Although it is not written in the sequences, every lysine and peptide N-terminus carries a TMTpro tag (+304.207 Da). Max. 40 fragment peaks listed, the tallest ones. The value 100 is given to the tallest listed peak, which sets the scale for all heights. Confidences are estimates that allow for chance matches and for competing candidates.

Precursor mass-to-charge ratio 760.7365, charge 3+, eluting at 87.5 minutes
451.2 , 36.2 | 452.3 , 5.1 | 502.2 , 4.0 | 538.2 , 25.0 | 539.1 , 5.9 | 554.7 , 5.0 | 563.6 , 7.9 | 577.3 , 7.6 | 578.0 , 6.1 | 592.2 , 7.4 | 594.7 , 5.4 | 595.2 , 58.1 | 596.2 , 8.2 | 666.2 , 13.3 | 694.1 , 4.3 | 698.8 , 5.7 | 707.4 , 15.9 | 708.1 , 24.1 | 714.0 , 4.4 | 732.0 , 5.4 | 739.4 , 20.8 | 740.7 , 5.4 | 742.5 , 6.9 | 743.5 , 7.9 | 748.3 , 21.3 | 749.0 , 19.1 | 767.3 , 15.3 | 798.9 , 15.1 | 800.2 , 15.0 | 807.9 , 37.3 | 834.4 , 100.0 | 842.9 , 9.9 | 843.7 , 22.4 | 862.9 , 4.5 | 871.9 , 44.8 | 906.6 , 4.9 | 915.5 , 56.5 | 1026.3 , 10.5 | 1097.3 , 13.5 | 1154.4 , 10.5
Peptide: YASSSPEAGPYVTAGSK
Reliability: 99%
Modifications: only the fixed ones
Calculated monoisotopic mass: 2279.1931 Da
Precursor mass error: -2.4 ppm
Explained intensity: 81%
Backbone bonds with an ion: 10 of 16
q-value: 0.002
Order taken from the database: Y1-S5, P6-E7, P10-Y11
Annotation: 451.2 (y1); 452.3 (y1 isotope); 538.2 (y2); 554.7 (y8-H2O++); 563.6 (y8++); 592.2 (y9++); 595.2 (y3); 596.2 (y3 isotope); 666.2 (y4); 698.8 (b11-H2O++); 708.1 (b11++); 740.7 (y12++); 748.3 (b12-H2O++); 767.3 (y5); 798.9 (b13-H2O++); 800.2 (b5); 807.9 (b13++); 834.4 (b14-H2O++); 843.7 (b14++); 871.9 (b15++ or y15++); 915.5 (b16++); 1026.3 (b7); 1097.3 (b8); 1154.4 (b9)

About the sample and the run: In terms of species, the sample is from Bacillus phage SPO1. Experimental condition: material: phage-infected cell lysate; extract: soluble protein after heat treatment (PISA); multiplexed conditions: buffer control, 3′3′-cGAMP 200 µM, 3′3′-cGG 200 µM; heat gradient 48–58 °C. Digestion of the proteins employed trypsin. MS/MS on Orbitrap Eclipse, fragmentation by CID. Expect fragment mass errors of up to 0.5 m/z.